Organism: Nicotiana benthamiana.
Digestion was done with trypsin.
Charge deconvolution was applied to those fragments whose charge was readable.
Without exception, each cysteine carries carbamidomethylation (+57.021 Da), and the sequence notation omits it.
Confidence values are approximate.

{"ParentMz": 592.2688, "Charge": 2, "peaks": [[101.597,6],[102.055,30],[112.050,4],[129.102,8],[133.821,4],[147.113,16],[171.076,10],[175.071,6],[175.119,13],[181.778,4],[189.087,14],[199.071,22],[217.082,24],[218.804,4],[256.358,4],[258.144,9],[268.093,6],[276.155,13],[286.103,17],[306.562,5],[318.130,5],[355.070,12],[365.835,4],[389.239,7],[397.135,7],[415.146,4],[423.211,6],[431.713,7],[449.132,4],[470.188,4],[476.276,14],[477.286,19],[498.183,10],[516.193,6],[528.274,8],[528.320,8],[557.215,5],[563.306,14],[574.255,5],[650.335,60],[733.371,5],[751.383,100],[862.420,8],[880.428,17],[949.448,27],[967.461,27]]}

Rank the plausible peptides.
{"ESSETSSSIEK": "99%"}

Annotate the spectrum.
a1 at 102.055, y1-H2O at 129.102, y1 at 147.113, internal SS at 175.071, a2 at 189.087, b2-H2O at 199.071, b2 at 217.082, y2-H2O at 258.144, y2 at 276.155, b3-H2O at 286.103, internal SET at 318.130, y3 at 389.239, b4-H2O at 415.146, y8-H2O^2+ at 431.713, y4 at 476.276, b5-H2O at 516.193, y5 at 563.306, y6 at 650.335, y7-H2O at 733.371, y7 at 751.383, y8-H2O at 862.420, y8 at 880.428, y9-H2O at 949.448, y9 at 967.461

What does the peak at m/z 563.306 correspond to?
mz=563.306; ion=y5; description=the last 5 residues (SSIEK), charge 1+

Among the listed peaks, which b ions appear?
b2.